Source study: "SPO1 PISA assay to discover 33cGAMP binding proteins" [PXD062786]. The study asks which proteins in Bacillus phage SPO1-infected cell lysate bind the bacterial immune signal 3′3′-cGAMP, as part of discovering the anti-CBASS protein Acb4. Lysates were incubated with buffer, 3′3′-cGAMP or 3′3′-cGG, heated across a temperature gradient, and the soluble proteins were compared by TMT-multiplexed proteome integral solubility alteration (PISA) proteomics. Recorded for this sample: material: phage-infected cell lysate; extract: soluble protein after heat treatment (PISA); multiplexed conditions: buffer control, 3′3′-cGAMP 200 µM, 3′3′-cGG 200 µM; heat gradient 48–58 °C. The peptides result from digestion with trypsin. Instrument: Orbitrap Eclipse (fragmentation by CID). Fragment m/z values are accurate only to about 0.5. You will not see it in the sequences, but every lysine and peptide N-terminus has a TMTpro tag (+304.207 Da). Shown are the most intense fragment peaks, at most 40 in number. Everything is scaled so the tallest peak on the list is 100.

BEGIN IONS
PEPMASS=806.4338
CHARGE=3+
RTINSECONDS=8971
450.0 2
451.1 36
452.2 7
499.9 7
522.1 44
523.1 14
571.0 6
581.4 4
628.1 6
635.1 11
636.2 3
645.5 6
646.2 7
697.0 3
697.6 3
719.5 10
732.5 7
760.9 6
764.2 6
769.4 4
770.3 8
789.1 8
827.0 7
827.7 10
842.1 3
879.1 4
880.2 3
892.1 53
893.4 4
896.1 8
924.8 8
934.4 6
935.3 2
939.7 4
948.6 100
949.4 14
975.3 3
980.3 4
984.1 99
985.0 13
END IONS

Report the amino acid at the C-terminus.
Lysine (K).

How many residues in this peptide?
15 residues in total.

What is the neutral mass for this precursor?
Subtract 1.00728 from the m/z and multiply the result by 3: 2416.280 Da.

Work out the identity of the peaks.
y1: 451.1
y2: 522.1
y3: 635.1
y4: 764.2
b9^2+: 719.5
b10^2+: 770.3
b11^2+: 827.7
b12^2+: 892.1
b13^2+: 948.6
b14^2+: 984.1
y1 isotope: 452.2
y2 isotope: 523.1
y3 isotope: 636.2

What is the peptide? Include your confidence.
1. THIENVYEFTDELAK, 99%

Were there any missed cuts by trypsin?
Zero missed sites.

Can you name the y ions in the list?
y1, y2, y3 and y4.

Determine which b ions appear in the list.
b9, b10, b11, b12, b13 and b14.